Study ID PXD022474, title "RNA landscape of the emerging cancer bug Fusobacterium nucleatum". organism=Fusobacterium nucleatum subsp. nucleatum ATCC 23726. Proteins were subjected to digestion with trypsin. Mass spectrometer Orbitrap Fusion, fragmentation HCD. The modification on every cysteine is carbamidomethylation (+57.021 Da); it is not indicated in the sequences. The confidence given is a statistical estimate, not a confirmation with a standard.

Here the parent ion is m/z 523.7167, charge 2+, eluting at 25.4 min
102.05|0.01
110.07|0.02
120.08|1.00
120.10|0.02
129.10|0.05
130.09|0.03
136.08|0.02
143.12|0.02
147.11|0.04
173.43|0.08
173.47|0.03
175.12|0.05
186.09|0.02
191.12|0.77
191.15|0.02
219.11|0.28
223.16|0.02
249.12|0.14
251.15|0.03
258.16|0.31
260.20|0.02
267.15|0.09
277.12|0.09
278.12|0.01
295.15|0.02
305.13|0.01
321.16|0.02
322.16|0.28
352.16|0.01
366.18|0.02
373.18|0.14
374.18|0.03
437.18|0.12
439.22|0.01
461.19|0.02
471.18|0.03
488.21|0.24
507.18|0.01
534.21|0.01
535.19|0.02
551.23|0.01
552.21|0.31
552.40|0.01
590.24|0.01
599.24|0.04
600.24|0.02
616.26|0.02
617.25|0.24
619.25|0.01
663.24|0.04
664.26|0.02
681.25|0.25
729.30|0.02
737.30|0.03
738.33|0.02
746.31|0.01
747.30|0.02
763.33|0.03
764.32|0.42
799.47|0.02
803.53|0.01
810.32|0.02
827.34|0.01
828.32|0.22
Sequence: AFFEN(+0.98)DM(+15.99)R (confidence 99%)
PTMs: deamidation on N5 and oxidation on M7
Chemical formula: C45H63N11O16S
Mass error: +1.3 ppm
Bond coverage: 6 of 7
Stretches of unproven order: A1-F2
Peak identities: 102.05: imm E, 120.08: imm F, 175.12: y1, 191.12: a2, 219.11: b2, 249.12: internal-FE-CO, 258.16: y2-CH4SO, 267.15: internal-FF-CO, 277.12: internal-FE, 295.15: internal-FF, 305.13: y2-NH3, 322.16: y2, 366.18: b3, 373.18: y3-CH4SO, 437.18: y3, 488.21: y4-CH4SO, 552.21: y4, 617.25: y5-CH4SO, 663.24: y5-H2O, 681.25: y5, 764.32: y6-CH4SO, 828.32: y6